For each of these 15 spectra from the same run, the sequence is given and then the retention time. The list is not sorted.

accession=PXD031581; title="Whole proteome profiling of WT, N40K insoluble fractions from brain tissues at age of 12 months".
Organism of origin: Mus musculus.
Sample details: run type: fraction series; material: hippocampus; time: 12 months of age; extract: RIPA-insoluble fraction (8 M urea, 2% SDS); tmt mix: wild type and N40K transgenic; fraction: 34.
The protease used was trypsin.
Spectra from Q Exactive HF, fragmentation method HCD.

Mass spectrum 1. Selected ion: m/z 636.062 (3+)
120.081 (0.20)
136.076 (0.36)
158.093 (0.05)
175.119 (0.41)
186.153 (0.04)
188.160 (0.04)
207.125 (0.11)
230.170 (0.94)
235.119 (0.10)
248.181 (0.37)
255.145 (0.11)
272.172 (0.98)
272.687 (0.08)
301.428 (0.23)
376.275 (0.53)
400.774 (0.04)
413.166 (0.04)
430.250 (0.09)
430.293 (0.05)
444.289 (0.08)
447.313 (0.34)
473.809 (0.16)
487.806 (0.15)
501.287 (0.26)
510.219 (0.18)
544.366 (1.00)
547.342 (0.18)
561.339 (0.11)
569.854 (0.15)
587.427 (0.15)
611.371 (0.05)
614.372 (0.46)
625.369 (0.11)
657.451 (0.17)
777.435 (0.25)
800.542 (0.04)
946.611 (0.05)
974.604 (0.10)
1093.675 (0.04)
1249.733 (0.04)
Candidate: [TMT6plex]-K[TMT6plex]VNSSFQLPAK[TMT6plex], 0.99
Annotation:
m/z 544.366: y3+
m/z 230.170: cleaved tag
m/z 376.275: y1+
m/z 447.313: y2+
m/z 120.081: imm F
m/z 657.451: y4+
m/z 487.806: b5++
m/z 587.427: b1+
m/z 561.339: b6++
m/z 625.369: b7++
m/z 974.604: b5+
m/z 272.687: y3++
m/z 444.289: b4++
m/z 946.611: a5+
m/z 800.542: b3+
m/z 1249.733: b7+
m/z 400.774: b3++
RT: 52.4 min

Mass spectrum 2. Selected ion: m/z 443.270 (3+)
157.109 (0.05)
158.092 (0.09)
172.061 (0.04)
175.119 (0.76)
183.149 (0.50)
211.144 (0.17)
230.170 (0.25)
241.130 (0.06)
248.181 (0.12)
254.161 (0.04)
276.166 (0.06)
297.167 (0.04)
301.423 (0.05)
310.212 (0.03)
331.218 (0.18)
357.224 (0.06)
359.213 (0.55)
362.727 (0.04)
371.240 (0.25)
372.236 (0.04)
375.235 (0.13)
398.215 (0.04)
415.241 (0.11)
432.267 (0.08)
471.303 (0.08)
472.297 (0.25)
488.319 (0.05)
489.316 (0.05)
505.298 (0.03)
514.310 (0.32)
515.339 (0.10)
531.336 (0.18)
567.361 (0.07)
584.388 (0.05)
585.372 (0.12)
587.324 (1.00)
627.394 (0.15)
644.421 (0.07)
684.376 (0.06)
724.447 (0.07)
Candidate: [TMT6plex]-EIDPIVTRR, 0.99
Annotation:
m/z 587.324: b3+
m/z 175.119: y1+
m/z 359.213: b1+
m/z 183.149: internal-PI-CO
m/z 514.310: y4-NH3+
m/z 230.170: cleaved tag
m/z 371.240: y6++
m/z 472.297: b2+
m/z 531.336: y4+
m/z 331.218: y2+
m/z 211.144: internal-PI
m/z 627.394: y5-NH3+
m/z 415.241: y3-NH3+
m/z 158.092: y1-NH3+
m/z 432.267: y3+
m/z 724.447: y6-NH3+
m/z 644.421: y5+
m/z 567.361: internal-PIVTR
m/z 684.376: b4+
m/z 357.224: internal-VTR
m/z 157.109: y1-H2O+
m/z 362.727: y6-NH3++
m/z 310.212: internal-PIV
RT: 33.4 min

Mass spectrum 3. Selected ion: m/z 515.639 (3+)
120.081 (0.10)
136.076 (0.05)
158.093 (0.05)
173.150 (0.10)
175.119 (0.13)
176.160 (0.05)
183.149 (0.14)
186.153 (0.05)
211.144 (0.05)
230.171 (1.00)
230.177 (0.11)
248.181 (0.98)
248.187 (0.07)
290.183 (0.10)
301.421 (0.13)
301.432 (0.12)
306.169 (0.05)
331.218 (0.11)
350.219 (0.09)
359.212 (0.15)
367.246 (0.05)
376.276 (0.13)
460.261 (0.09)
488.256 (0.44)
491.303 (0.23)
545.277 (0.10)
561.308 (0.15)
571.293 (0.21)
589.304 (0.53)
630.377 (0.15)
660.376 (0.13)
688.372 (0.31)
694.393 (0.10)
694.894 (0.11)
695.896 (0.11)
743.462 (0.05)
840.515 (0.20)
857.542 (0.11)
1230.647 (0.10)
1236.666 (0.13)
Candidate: [TMT6plex]-EETVPLRK[TMT6plex]D, 0.98
Annotation:
m/z 230.171: cleaved tag
m/z 589.304: b3+
m/z 488.256: b2+
m/z 688.372: b4+
m/z 491.303: y2+
m/z 571.293: b3-H2O+
m/z 840.515: y5-NH3+
m/z 359.212: b1+
m/z 561.308: a3+
m/z 630.377: y3-NH3+
m/z 660.376: a4+
m/z 857.542: y5+
m/z 331.218: a1+
m/z 460.261: a2+
m/z 367.246: internal-PLR
m/z 743.462: y4-NH3+
RT: 32.8 min

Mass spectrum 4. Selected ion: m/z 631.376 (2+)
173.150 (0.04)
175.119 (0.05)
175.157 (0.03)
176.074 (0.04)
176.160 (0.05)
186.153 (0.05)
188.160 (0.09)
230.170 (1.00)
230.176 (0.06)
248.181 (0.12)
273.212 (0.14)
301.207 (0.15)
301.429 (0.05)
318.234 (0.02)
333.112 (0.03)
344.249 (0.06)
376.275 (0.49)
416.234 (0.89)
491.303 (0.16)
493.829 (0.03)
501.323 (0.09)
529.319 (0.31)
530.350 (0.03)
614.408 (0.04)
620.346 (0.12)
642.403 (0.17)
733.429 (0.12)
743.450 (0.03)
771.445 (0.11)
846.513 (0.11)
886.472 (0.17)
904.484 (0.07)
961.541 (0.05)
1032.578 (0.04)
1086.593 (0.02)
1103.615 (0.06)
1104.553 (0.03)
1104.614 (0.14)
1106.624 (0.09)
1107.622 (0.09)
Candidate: [TMT6plex]-ADILEDK[TMT6plex], 0.99
Annotation:
m/z 230.170: cleaved tag
m/z 416.234: b2+
m/z 376.275: y1+
m/z 529.319: b3+
m/z 642.403: b4+
m/z 886.472: b6+
m/z 491.303: y2+
m/z 301.207: b1+
m/z 273.212: a1+
m/z 620.346: y3+
m/z 733.429: y4+
m/z 846.513: y5+
m/z 771.445: b5+
m/z 501.323: a3+
m/z 961.541: y6+
m/z 614.408: a4+
m/z 743.450: a5+
RT: 47.3 min

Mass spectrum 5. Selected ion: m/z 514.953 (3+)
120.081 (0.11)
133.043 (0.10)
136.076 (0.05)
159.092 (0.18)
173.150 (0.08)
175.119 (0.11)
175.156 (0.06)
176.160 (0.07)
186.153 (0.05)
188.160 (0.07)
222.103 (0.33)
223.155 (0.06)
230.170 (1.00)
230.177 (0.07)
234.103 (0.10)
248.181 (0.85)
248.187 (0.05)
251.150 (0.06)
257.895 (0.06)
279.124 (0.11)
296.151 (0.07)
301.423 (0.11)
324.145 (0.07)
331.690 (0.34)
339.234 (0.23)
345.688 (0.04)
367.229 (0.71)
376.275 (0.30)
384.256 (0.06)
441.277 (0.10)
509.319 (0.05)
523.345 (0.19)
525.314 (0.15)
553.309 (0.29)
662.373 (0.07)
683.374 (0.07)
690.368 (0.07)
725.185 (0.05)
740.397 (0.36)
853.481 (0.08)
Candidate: [TMT6plex]-HWHLGC[Carbamidomethyl]FK[TMT6plex], 0.99
Annotation:
m/z 230.170: cleaved tag
m/z 367.229: b1+
m/z 740.397: y4+
m/z 376.275: y1+
m/z 553.309: b2+
m/z 339.234: a1+
m/z 523.345: y2+
m/z 159.092: imm W
m/z 525.314: a2+
m/z 120.081: imm F
m/z 133.043: imm C(cam)
m/z 853.481: y5+
m/z 296.151: internal-WH-CO
m/z 662.373: a3+
m/z 690.368: b3+
m/z 324.145: internal-WH
m/z 683.374: y3+
m/z 251.150: internal-HL
m/z 223.155: internal-HL-CO
m/z 345.688: b3++
RT: 44.1 min

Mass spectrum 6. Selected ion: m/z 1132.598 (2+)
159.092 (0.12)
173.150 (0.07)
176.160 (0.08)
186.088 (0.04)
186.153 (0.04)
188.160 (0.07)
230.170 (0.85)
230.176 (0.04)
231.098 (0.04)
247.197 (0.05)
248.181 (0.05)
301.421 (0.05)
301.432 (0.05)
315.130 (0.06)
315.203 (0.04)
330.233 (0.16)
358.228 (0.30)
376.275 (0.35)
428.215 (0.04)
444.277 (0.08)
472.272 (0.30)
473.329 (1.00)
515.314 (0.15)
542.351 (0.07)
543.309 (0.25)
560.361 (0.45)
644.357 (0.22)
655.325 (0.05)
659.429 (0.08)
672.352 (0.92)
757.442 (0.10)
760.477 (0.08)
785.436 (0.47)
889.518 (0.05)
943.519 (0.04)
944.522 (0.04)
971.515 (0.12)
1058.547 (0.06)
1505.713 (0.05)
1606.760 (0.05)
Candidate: [TMT6plex]-QNAEIWSSTEETVSPK[TMT6plex], 0.99
Annotation:
m/z 473.329: y2+
m/z 672.352: b4+
m/z 230.170: cleaved tag
m/z 785.436: b5+
m/z 560.361: y3+
m/z 376.275: y1+
m/z 472.272: b2+
m/z 358.228: b1+
m/z 543.309: b3+
m/z 644.357: a4+
m/z 330.233: a1+
m/z 515.314: a3+
m/z 971.515: b6+
m/z 159.092: imm W
m/z 757.442: a5+
m/z 659.429: y4+
m/z 760.477: y5+
m/z 444.277: a2+
m/z 542.351: y3-H2O+
m/z 1058.547: b7+
m/z 315.130: internal-NAE
m/z 889.518: y6+
m/z 655.325: b4-NH3+
m/z 231.098: internal-TE
m/z 944.522: a6+ 13C
m/z 943.519: a6+
m/z 186.088: internal-NA
m/z 428.215: internal-NAEI
RT: 54.8 min

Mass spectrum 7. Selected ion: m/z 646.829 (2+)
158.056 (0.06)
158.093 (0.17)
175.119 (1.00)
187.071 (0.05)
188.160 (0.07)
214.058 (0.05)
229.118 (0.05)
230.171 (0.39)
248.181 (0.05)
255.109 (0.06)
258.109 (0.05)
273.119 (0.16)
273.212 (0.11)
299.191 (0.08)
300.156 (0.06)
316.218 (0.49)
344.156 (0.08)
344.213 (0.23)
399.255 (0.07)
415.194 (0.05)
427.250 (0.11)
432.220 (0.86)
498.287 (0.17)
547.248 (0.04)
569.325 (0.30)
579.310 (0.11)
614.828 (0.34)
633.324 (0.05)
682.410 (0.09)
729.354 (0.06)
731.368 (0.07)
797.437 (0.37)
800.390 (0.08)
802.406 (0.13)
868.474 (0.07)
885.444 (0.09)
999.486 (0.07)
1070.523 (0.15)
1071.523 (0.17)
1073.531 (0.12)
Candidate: [TMT6plex]-NM[Oxidation]AALDAADR, 0.99
Annotation:
m/z 175.119: y1+
m/z 432.220: y4+
m/z 316.218: a1+
m/z 230.171: cleaved tag
m/z 797.437: b6-CH4SO+
m/z 614.828: precursor-CH4SO++
m/z 569.325: b4-CH4SO+
m/z 344.213: b1+
m/z 498.287: b3-CH4SO+
m/z 158.093: y1-NH3+
m/z 273.119: y2-NH3+
m/z 802.406: y8+
m/z 427.250: b2-CH4SO+
m/z 682.410: b5-CH4SO+
m/z 885.444: y9-CH4SO+
m/z 344.156: y3-NH3+
m/z 868.474: b7-CH4SO+
m/z 731.368: y7+
m/z 300.156: internal-ALD
m/z 633.324: b4+
m/z 187.071: internal-DA
m/z 415.194: y4-NH3+
m/z 258.109: internal-DAA
m/z 229.118: internal-LD
m/z 547.248: y5+
RT: 23.1 min

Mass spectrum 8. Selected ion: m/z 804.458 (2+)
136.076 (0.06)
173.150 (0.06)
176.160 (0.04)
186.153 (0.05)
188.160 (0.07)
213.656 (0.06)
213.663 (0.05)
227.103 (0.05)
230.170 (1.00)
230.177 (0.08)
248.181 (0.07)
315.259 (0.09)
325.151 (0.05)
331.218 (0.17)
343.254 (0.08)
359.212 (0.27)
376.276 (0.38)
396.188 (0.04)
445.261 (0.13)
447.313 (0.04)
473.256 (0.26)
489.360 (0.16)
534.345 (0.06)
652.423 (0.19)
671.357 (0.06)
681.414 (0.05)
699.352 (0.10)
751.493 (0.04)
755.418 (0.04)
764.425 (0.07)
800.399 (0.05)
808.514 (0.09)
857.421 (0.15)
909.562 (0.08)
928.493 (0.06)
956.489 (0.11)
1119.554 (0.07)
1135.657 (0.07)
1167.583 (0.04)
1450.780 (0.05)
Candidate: [TMT6plex]-ENPETGVYIK[TMT6plex], 0.99
Annotation:
m/z 230.170: cleaved tag
m/z 376.276: y1+
m/z 359.212: b1+
m/z 473.256: b2+
m/z 652.423: y3+
m/z 331.218: a1+
m/z 489.360: y2+
m/z 857.421: b6+
m/z 445.261: a2+
m/z 956.489: b7+
m/z 699.352: b4+
m/z 808.514: y5+
m/z 909.562: y6+
m/z 1119.554: b8+
m/z 1135.657: y8+
m/z 671.357: a4+
m/z 928.493: a7+
m/z 136.076: imm Y
m/z 800.399: b5+
m/z 227.103: internal-PE
m/z 751.493: y4+
RT: 43.3 min

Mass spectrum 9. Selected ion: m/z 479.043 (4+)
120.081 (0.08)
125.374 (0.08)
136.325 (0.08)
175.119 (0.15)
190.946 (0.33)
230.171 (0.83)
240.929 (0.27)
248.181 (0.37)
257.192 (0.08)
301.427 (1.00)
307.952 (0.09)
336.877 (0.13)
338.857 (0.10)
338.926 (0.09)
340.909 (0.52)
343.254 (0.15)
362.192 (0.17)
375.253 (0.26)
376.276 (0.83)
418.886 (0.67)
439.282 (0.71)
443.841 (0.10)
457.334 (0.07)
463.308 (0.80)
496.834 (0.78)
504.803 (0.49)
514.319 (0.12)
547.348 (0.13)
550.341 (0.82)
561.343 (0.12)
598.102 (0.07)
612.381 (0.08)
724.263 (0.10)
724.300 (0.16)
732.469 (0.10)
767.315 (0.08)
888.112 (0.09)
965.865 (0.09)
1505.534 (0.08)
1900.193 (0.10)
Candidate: [TMT6plex]-LRLHQMIELSSK[TMT6plex], 0.99
Annotation:
m/z 230.171: cleaved tag
m/z 376.276: y1+
m/z 550.341: y3+
m/z 463.308: y2+
m/z 439.282: b5++
m/z 504.803: b6++
m/z 375.253: b4++
m/z 343.254: b1+
m/z 561.343: b7++
m/z 732.469: b4-NH3+
RT: 55.4 min

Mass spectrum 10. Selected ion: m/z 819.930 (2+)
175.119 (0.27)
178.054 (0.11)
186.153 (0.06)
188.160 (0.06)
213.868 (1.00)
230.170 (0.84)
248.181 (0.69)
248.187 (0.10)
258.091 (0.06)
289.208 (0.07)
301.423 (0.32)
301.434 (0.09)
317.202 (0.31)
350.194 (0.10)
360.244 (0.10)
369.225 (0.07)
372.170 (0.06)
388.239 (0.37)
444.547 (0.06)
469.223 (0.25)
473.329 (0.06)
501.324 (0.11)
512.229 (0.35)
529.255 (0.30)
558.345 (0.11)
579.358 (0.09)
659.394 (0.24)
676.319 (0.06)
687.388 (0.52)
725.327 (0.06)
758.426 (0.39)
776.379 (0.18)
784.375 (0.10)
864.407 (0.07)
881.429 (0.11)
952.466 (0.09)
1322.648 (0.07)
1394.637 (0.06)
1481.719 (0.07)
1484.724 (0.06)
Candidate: [TMT6plex]-SALGEAPPGTPPC[Carbamidomethyl]R, 0.99
Annotation:
m/z 230.170: cleaved tag
m/z 687.388: b5+
m/z 758.426: b6+
m/z 388.239: b2+
m/z 512.229: y4-NH3+
m/z 317.202: b1+
m/z 529.255: y4+
m/z 175.119: y1+
m/z 659.394: a5+
m/z 501.324: b3+
m/z 881.429: y8+
m/z 558.345: b4+
m/z 360.244: a2+
m/z 784.375: y7+
m/z 952.466: y9+
m/z 1322.648: y13+
m/z 864.407: y8-NH3+
m/z 289.208: a1+
m/z 258.091: internal-PC[Carbamidomethyl]
m/z 473.329: a3+
RT: 33.2 min

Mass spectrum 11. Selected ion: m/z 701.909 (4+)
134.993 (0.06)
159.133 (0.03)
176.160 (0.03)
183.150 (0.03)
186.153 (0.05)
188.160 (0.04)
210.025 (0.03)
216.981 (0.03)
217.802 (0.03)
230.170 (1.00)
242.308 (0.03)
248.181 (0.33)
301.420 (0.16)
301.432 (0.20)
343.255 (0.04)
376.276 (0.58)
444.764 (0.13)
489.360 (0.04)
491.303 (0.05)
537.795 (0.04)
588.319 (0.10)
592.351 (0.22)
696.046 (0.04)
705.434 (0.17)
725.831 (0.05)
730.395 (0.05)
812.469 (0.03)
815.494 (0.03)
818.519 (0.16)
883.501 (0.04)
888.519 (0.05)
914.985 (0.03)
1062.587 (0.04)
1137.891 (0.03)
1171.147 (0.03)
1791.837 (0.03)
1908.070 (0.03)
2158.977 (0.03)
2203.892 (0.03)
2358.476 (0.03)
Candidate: [TMT6plex]-GK[TMT6plex]EDEGTPIK[TMT6plex]EDIITDK[TMT6plex], 0.99
Annotation:
m/z 230.170: cleaved tag
m/z 376.276: y1+
m/z 592.351: y3+
m/z 705.434: y4+
m/z 818.519: y5+
m/z 444.764: b4++
m/z 588.319: b7++
m/z 491.303: y2+
m/z 888.519: b4+
m/z 1062.587: y7+
m/z 537.795: b6++
m/z 812.469: internal-PIK[TMT6plex]ED
m/z 815.494: y10++
RT: 52.9 min

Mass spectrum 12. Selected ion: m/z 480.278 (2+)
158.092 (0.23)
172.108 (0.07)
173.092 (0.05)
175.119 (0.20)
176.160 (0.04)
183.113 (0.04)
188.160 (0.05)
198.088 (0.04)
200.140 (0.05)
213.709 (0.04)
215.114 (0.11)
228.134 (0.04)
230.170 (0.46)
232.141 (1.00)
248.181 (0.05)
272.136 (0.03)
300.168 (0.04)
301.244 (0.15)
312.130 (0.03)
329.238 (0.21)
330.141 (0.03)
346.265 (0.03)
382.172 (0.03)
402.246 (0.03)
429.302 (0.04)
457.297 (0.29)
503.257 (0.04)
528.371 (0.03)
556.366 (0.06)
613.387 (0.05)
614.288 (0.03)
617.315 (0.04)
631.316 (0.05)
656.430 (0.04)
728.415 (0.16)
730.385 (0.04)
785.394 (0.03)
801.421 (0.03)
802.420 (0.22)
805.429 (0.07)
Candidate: [TMT6plex]-VQVGDGR, 0.99
Annotation:
m/z 232.141: y2+
m/z 230.170: cleaved tag
m/z 457.297: b2+
m/z 158.092: y1-NH3+
m/z 329.238: b1+
m/z 175.119: y1+
m/z 728.415: b5+
m/z 301.244: a1+
m/z 215.114: y2-NH3+
m/z 556.366: b3+
m/z 613.387: b4+
m/z 200.140: internal-QV-CO
m/z 631.316: y6+
m/z 228.134: internal-QV
m/z 429.302: a2+
m/z 503.257: y5+
m/z 528.371: a3+
m/z 614.288: y6-NH3+
m/z 330.141: y3-NH3+
RT: 19.7 min

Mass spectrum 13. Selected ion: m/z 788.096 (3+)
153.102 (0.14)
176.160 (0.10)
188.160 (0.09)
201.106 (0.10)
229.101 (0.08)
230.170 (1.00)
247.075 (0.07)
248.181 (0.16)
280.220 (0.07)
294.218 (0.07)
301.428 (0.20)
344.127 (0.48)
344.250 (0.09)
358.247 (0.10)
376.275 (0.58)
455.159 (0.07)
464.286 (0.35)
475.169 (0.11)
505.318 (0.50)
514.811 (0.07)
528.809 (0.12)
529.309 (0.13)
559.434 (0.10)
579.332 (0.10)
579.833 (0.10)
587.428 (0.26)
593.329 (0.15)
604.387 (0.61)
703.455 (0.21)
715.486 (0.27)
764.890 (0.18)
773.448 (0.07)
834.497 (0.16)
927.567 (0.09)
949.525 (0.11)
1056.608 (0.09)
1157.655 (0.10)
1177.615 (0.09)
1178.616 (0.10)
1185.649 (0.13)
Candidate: [TMT6plex]-K[TMT6plex]QPDEEPMDMVVEK[TMT6plex], 0.99
Annotation:
m/z 230.170: cleaved tag
m/z 604.387: y3+
m/z 376.275: y1+
m/z 505.318: y2+
m/z 344.127: internal-PMD
m/z 464.286: b4++
m/z 715.486: b2+
m/z 587.428: b1+
m/z 703.455: y4+
m/z 764.890: b9++
m/z 834.497: y5+
m/z 593.329: b6++
m/z 529.309: b5++ 13C
m/z 1185.649: b6+
m/z 528.809: b5++
m/z 949.525: y6+
m/z 475.169: internal-PMDM
m/z 201.106: internal-PM-CO
m/z 1157.655: a6+
m/z 559.434: a1+
m/z 358.247: b2++
m/z 1178.616: y8+ 13C
m/z 1177.615: y8+
m/z 927.567: b4+
m/z 1056.608: b5+
m/z 229.101: internal-PM
m/z 247.075: internal-MD
m/z 294.218: b1++
RT: 55.2 min

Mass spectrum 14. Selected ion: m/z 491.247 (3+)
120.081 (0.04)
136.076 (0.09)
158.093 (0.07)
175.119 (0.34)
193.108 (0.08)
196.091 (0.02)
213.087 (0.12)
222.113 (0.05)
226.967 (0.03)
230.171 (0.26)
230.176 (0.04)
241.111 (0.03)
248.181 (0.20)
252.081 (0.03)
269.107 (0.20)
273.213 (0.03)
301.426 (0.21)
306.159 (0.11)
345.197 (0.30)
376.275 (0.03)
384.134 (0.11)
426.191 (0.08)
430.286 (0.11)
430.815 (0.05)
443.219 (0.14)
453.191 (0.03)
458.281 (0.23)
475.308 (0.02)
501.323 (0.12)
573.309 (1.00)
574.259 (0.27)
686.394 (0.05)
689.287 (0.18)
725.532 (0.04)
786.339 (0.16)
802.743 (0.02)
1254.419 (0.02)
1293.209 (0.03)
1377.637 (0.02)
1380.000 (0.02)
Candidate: [TMT6plex]-DLDLPDMHMR, 0.99
Annotation:
m/z 573.309: b3+
m/z 175.119: y1+
m/z 345.197: b1+
m/z 574.259: y4+
m/z 230.171: cleaved tag
m/z 458.281: b2+
m/z 269.107: internal-MH
m/z 689.287: y5+
m/z 786.339: y6+
m/z 443.219: y3+
m/z 213.087: internal-PD
m/z 306.159: y2+
m/z 384.134: internal-DMH
m/z 430.286: a2+
m/z 426.191: y3-NH3+
m/z 158.093: y1-NH3+
m/z 686.394: b4+
m/z 222.113: y3++
m/z 241.111: internal-MH-CO
RT: 55.0 min

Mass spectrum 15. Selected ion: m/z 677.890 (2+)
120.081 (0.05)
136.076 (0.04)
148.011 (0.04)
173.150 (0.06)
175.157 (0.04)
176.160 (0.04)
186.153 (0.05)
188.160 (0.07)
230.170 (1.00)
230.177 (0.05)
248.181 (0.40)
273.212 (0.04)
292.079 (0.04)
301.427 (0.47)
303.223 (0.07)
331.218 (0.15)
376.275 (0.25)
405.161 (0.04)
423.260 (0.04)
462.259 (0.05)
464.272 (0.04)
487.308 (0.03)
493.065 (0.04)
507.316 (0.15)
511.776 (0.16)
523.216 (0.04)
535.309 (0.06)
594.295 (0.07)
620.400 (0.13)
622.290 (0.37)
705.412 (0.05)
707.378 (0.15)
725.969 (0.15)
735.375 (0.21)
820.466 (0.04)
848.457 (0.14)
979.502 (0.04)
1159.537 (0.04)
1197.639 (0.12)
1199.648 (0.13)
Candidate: [TMT6plex]-TMC[Carbamidomethyl]LIMK[TMT6plex], 0.99
Annotation:
m/z 230.170: cleaved tag
m/z 622.290: b3+
m/z 376.275: y1+
m/z 735.375: b4+
m/z 331.218: b1+
m/z 507.316: y2+
m/z 707.378: a4+
m/z 848.457: b5+
m/z 620.400: y3+
m/z 303.223: a1+
m/z 594.295: a3+
m/z 462.259: b2+
m/z 820.466: a5+
m/z 979.502: b6+
m/z 405.161: internal-MC[Carbamidomethyl]L
RT: 64.4 min